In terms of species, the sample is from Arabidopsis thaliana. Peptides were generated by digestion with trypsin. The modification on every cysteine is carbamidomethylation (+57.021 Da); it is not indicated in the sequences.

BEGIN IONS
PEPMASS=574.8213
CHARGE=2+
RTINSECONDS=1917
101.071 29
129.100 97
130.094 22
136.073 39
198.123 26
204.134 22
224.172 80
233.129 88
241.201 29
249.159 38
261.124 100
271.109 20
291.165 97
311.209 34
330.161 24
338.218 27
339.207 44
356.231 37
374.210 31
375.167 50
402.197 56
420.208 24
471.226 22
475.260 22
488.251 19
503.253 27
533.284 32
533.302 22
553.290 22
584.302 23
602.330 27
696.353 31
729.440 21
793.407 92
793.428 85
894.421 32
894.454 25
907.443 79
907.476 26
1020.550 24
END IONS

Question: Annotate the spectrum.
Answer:
204.13 → y2
224.17 → b2-18
291.17 → y3
338.22 → b3-18
339.21 → b3-17
356.23 → b3
374.21 → PYI internal
375.17 → NPY internal
402.20 → y4-18
420.21 → y4
488.25 → LNPY internal
503.25 → PYIE internal
533.30 → y5
696.35 → y6
729.44 → b6
793.41 → y7
907.44 → y8
1020.55 → y9

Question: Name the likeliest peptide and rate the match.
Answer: KLNPYIESGK
Probability: 99%

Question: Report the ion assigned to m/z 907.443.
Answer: m/z 907.443 is identified as y8, representing the last 8 residues (NPYIESGK), charge 1+.

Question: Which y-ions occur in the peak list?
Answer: y2, y3, y4, y5, y6, y7, y8 and y9.

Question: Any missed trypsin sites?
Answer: 1, after K1.

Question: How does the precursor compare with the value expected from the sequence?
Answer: Since the calculated m/z is 574.8191, the error works out to +3.8 ppm.